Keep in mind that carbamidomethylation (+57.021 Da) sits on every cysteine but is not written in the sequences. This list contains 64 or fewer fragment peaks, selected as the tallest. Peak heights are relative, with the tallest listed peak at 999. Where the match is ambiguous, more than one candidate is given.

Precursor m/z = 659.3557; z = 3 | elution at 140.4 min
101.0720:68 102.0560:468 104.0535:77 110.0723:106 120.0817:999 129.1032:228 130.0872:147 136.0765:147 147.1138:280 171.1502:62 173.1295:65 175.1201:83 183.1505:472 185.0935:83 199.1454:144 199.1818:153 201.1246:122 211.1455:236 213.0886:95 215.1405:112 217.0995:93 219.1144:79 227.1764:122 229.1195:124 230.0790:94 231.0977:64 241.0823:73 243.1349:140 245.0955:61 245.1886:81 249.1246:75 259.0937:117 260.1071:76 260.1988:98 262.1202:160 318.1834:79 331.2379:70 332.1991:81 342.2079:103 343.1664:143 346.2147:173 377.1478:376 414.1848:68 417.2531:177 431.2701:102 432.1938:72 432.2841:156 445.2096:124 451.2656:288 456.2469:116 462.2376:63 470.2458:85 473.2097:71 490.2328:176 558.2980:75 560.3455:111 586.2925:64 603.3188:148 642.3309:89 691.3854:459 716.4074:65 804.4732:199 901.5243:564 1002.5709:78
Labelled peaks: 147.1138 = y1 +K; 260.1988 = y2 +I; 331.2379 = y3 +A; 432.2841 = y4 +T; 560.3455 = y5 +Q; 691.3854 = y6 +M; 804.4732 = y7 +I; 901.5243 = y8 +P; 451.2656 = y8++; 1002.5709 = y9 +T; 262.1202 = b2 +FN; 377.1478 = b3 +D; 490.2328 = b4 +L; 603.3188 = b5 +L; 716.4074 = b6 +L; 129.1032 = y1-H2O; 130.0872 = y1-NH3; 245.0955 = b2-NH3; 473.2097 = b4-NH3; 586.2925 = b5-NH3; 462.2376 = a4; 183.1505 = int PI-CO; 199.1818 = int LL-CO; 201.1246 = int DL-CO; 211.1455 = int PI; 213.0886 = int ET-H2O; 215.1405 = int LE-CO; 227.1764 = int LL; 229.1195 = int DL; 230.0790 = int ND; 231.0977 = int ET; 241.0823 = int EE-H2O; 243.1349 = int LE; 259.0937 = int EE; 260.1071 = int MQ; 343.1664 = int NDL; 432.1938 = int MQTA; 456.2469 = int NDLL; 470.2458 = int PIMQ; 642.3309 = int PIMQTA; 101.0720 = immonium Q; 102.0560 = immonium E; 104.0535 = immonium M; 120.0817 = immonium F
Match: FNDLLLEETPIMQTAIK
How sure: confident, 99%
Alternative assignments: none
Elemental formula: C89H146N20O28S
Bond coverage: 14 of 16
Source protein: Cytochrome b-c1 complex subunit 7, mitochondrial (QCR7, Q5ABS1)
Location: 45-61
Neutral mass: 1975.045 Da
Order not shown by the fragments: F1-N2

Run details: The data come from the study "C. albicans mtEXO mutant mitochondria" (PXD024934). Sampled organism(s): Candida albicans. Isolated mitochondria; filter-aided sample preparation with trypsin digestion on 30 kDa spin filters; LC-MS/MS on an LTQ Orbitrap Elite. Recorded for this sample: material: isolated mitochondria; extract: FASP trypsin digest. Peptides were produced with trypsin as the protease. For these measurements the instrument was LTQ Orbitrap Elite and fragmentation was done by HCD.